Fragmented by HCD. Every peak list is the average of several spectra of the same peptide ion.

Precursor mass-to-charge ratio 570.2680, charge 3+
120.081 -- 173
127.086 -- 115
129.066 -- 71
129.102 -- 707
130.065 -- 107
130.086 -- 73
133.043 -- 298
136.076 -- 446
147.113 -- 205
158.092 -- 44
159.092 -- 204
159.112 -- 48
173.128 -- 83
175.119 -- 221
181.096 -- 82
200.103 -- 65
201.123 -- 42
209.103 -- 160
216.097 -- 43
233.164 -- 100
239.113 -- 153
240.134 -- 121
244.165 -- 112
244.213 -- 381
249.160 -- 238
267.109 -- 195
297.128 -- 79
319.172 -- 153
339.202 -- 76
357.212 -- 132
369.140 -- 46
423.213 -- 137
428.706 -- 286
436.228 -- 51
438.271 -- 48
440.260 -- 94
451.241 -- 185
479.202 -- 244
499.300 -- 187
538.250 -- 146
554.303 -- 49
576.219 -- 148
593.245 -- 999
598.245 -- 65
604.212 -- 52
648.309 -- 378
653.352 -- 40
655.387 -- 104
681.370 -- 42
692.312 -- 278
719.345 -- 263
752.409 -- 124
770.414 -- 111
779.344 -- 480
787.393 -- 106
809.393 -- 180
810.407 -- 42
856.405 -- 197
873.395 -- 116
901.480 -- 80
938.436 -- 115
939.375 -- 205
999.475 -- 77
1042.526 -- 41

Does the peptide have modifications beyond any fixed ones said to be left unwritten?
Yes: carbamidomethylation on C8 and carbamidomethylation on C12.

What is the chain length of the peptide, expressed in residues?
Residues: 15.

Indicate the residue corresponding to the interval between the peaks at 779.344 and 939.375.
gap=160.031; residue=cysteine (C) with carbamidomethylation; residue mass=160.031

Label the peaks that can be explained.
175.119: y1 +R, 319.172: y3 +GS, 479.202: y4 +C[Carbamidomethyl], 593.245: y5 +N, 297.128: y5++, 692.312: y6 +V, 779.344: y7 +S, 939.375: y8 +C[Carbamidomethyl], 357.212: b3 +EKV, 770.414: b7, 158.092: y1-NH3, 576.219: y5-NH3, 240.134: b2-H2O, 339.202: b3-H2O, 438.271: b4-H2O, 681.370: b6-H2O, 752.409: b7-H2O, 999.475: b9-H2O, 133.043: Imm-C(cam), 159.092: Imm-W

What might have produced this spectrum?
EKVVWGAC[Carbamidomethyl]SVNC[Carbamidomethyl]GSR
Estimated confidence: 99%
Could also be: -

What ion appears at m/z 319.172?
The signal at m/z 319.172 corresponds to y3, namely the last 3 residues (GSR), charge 1+.

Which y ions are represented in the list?
y1, y3, y4, y5, y6, y7 and y8.

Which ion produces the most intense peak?
m/z 593.245 is due to y5, that is, the last 5 residues (NCGSR), charge 1+.

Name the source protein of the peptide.
Putative dimethyl sulfoxide reductase chain YnfE (ynfE, P77374), residues 49 to 63.